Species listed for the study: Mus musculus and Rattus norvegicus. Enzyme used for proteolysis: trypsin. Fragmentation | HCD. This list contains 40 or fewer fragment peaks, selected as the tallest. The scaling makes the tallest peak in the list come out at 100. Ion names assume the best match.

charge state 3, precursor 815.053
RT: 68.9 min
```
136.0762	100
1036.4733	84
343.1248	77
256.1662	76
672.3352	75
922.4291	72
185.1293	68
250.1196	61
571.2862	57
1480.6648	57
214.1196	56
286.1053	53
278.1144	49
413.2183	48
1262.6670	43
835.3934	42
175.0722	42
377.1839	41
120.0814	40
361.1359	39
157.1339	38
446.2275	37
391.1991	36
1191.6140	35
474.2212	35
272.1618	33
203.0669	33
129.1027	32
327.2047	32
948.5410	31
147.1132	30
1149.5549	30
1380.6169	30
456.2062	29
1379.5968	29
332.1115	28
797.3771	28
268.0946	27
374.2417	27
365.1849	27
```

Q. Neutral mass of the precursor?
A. That works out to 2442.137 Da: (m/z − 1.00728) × 3.

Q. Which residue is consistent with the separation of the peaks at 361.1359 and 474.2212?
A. Spacing 113.0853 -> leucine or isoleucine (L/I), residue mass 113.0841.

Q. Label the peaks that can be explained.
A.
- y1 +K, 147.1132
- y3 +HE, 413.2183
- y5 +GT, 571.2862
- y6 +T, 672.3352
- y7 +Y, 835.3934
- y8 +S, 922.4291
- y9 +N, 1036.4733
- y10 +L, 1149.5549
- y12 +DD, 1379.5968
- y13 +T, 1480.6648
- y14^2 +L, 797.3771
- b2 +DS, 203.0669
- b4 +TG, 361.1359
- b5 +L, 474.2212
- y1-H2O, 129.1027
- b3-H2O, 286.1053
- b4-H2O, 343.1248
- b5-H2O, 456.2062
- a2, 175.0722
- a5, 446.2275
- internal VN, 214.1196
- internal NY-CO, 250.1196
- internal TGL, 272.1618
- internal NY, 278.1144
- internal LVN, 327.2047
- internal TDD, 332.1115
- internal VNY, 377.1839
- internal NYL, 391.1991
- immonium Y, 136.0762

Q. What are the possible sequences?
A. DSTGLVNYLTDDLNSYTGTHEK (very strong, 99%)

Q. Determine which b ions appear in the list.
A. b2, b4 and b5.

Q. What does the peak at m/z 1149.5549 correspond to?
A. The signal at m/z 1149.5549 corresponds to y10, namely the last 10 residues (LNSYTGTHEK), charge 1+.